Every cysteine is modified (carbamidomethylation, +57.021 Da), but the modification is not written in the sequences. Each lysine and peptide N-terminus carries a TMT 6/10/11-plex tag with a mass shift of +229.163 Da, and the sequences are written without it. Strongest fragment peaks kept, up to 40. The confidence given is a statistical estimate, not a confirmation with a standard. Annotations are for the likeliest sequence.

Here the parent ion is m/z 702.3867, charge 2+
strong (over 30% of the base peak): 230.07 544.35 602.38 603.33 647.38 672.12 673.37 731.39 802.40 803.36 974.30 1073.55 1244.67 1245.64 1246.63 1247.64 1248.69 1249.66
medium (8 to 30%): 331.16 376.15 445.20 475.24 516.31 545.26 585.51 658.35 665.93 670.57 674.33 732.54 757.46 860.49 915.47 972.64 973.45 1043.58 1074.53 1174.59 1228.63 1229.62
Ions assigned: 602.38 -> y6, 731.39 -> y7 +E, 860.49 -> y8 +E, 1073.55 -> y10 +NV, 445.20 -> b2 +TN, 544.35 -> b3 +V, 673.37 -> b4 +E, 802.40 -> b5 +E, 915.47 -> b6 +L, 972.64 -> b7 +G, 1229.62 -> b10 +TVG, 516.31 -> a3, 331.16 -> y3 or b1, 545.26 -> b3 M+1, 603.33 -> y6 M+1, 674.33 -> b4 M+1, 732.54 -> y7 M+1, 803.36 -> b5 M+1, 1074.53 -> y10 M+1
Best hit: TNVEELGTVGR
Assignment confidence: confident, 99%
PTMs: only the fixed ones; Theoretical neutral mass: 1402.7619 Da; Explained intensity: 50%; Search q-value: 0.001; Precursor neutral mass: 1402.759 Da

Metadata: The biological source of the sample is Pelagomonas calceolata. Conditions of this sample: strain: CCMP1756; material: cells; medium: Aquil synthetic seawater; mixed conditions: iron replete, deplete and resupply at high and low light, day and night, plus pooled reference; fraction: 3. Proteins were proteolysed with trypsin. Acquisition details: instrument LTQ Orbitrap Velos, fragmentation CID. MS2 resolution: low (0.5 m/z tolerance).